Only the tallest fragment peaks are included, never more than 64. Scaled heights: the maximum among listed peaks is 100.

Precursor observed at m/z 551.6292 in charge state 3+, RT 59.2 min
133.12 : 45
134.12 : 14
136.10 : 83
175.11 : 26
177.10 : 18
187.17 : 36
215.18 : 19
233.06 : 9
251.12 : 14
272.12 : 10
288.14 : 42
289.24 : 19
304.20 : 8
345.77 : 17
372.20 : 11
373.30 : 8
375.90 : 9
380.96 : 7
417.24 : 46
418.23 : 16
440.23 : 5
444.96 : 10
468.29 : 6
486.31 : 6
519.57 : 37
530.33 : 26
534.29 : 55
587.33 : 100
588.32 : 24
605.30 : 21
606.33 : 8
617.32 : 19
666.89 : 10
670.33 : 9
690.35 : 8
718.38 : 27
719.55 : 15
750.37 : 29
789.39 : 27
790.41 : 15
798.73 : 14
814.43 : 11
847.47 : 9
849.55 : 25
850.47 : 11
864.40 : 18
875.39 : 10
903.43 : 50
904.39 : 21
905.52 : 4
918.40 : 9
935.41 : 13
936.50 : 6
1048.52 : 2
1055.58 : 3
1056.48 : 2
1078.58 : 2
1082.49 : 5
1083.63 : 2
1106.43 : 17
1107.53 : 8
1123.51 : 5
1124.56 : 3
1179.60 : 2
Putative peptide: YDRGILANYGIELR
Confidence in the match: 99%
Modified residues: none
Formula: C74H117N21O22
Explained intensity: 57%
Bonds covered: 9 of 13
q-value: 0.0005
Precursor neutral mass: 1651.866 Da
Order taken from the database: Y1-I5
Fragment annotation:
ion	m/z
Imm-Y	136.10
y1	175.11
a2	251.12
y2	288.14
y6^2	375.90
y3	417.24
y3+i	418.23
y8^2	468.29
y4	530.33
y5	587.33
y5+i	588.32
b5	605.30
b5+i	606.33
a6	690.35
b6	718.38
b6+i	719.55
y6	750.37
b7	789.39
b7+i	790.41
y7	864.40
b8	903.43
b8+i	904.39
y8-NH3	918.40
y8	935.41
y8+i	936.50
y9	1048.52
b10	1123.51
b10+i	1124.56

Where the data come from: Digestion protease: trypsin. Mass spectrometer Orbitrap Fusion, fragmentation HCD. Low-resolution MS/MS; allow 0.5 m/z on fragment masses.